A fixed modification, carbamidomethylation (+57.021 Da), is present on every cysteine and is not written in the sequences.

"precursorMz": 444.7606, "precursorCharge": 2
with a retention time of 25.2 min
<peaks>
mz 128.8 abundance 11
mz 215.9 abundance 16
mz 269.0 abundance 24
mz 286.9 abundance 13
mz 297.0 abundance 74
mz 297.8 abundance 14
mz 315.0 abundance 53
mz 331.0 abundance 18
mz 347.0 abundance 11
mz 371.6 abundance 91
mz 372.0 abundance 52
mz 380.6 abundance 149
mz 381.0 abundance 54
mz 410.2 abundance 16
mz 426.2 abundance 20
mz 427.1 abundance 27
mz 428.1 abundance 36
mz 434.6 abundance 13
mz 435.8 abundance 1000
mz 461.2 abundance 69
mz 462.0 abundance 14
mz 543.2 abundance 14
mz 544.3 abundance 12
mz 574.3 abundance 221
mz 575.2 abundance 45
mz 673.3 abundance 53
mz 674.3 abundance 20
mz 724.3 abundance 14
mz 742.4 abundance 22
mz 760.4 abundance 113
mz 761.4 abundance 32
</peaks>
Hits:
1) GASVINTVK [0.99]
Error: -1.1 ppm
Share of listed intensity explained: 86%
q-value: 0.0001
Precursor neutral mass: 887.507 Da
Assigned peaks: 435.8 (precursor-H2O²⁺); 574.3 (y5); 380.6 (y7²⁺); 760.4 (y7); 371.6 (y7-H2O²⁺); 297.0 (b4-H2O); 461.2 (y4); 673.3 (y6); 315.0 (b4); 575.2 (y5 13C); 428.1 (b5); 761.4 (y7 13C); 674.3 (y6 13C); 410.2 (b5-H2O); 724.3 (b8-H2O); 462.0 (y4 13C)

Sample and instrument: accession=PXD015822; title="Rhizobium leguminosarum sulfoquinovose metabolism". Species: Rhizobium cf. leguminosarum. Recorded for this sample: material: whole cell lysate; treatment: sulfoquinovose. Peptides were produced with trypsin as the protease. How were the spectra acquired? On LTQ Orbitrap Elite, using CID. The fragment scans are low resolution (about ±0.5 m/z).